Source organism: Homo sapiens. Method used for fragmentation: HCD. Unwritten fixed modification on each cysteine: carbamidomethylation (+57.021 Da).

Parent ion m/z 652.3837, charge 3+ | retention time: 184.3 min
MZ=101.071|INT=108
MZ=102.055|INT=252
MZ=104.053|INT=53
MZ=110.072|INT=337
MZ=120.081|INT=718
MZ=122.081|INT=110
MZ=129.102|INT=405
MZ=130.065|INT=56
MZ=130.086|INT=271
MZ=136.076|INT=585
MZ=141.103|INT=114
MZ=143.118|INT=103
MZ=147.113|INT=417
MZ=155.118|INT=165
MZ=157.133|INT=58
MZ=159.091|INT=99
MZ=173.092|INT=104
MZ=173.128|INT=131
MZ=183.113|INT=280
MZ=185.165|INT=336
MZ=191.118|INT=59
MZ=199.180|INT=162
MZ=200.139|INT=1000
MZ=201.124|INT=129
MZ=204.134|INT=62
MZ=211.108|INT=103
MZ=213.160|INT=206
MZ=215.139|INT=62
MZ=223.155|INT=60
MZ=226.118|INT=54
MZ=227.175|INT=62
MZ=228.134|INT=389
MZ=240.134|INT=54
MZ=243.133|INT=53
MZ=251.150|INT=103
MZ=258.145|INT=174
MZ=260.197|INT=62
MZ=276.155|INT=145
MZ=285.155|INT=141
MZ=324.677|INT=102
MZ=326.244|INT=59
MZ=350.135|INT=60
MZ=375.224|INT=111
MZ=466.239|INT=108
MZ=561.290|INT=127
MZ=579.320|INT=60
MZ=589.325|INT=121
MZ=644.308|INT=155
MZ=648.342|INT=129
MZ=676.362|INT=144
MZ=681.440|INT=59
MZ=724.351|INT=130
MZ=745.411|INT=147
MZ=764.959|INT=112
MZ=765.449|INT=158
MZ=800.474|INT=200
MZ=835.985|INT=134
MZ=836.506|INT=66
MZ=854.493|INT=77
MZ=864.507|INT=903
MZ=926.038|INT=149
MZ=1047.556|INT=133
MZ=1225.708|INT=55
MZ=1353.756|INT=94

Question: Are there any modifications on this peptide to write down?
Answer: Modifications to report: none.

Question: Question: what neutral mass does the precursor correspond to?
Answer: Neutral mass = 3 × (m/z − 1.00728) = 1954.129 Da.

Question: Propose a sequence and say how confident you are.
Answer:
* NLGAAVLRIPILYGEVEK (99%)

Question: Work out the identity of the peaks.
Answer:
| m/z | ion |
|---|---|
| 147.11 | y1 |
| 276.16 | y2 |
| 375.22 | y3 |
| 561.29 | y5 |
| 724.35 | y6 |
| 764.96 | y13++ |
| 800.47 | y14++ |
| 864.51 | y16++ |
| 228.13 | b2 |
| 285.16 | b3 |
| 129.10 | y1-H2O |
| 130.09 | y1-NH3 |
| 258.15 | y2-H2O |
| 211.11 | b2-NH3 |
| 200.14 | a2 |
| 185.17 | internal VL-CO |
| 199.18 | internal IL-CO |
| 213.16 | internal VL |
| 227.18 | internal IL |
| 350.14 | internal YGE |
| 102.06 | imm(E) |
| 136.08 | imm(Y) |

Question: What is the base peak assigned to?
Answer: Peak m/z 200.139 -> a2: the first 2 residues (NL), charge 1+, minus CO.